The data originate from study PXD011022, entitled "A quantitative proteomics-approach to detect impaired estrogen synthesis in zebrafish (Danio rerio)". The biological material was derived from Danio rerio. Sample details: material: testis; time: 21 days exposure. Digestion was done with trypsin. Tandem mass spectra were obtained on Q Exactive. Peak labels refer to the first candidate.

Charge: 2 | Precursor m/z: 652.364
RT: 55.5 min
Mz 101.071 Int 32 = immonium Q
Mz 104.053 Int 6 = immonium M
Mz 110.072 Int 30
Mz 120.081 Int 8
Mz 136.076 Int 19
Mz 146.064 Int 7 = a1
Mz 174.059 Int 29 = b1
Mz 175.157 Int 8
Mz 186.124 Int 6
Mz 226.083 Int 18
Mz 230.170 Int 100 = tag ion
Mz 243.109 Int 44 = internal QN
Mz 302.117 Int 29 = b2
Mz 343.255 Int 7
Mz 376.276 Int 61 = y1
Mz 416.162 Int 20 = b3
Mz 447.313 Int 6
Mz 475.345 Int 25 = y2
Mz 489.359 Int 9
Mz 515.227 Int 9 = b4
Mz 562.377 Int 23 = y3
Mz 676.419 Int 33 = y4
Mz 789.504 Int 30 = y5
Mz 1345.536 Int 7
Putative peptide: [+42.0106]-MQNVINSVK[+229.1629]
Reliability: 99%
Not ruled out: none close
Modifications: acetylation on the N-terminus and a TMT 6/10/11-plex tag on K9 | Elemental formula: C53[13C]4H99N14[15N]O17S | Calculated mass: 1302.7169 Da | Share of listed intensity explained: 79% | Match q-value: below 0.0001 | Protein match: Ubiquitin-like-conjugating enzyme ATG3 (atg3, Q6PFS7) | Position in protein: 1-9 | Observed mass: 1302.713 Da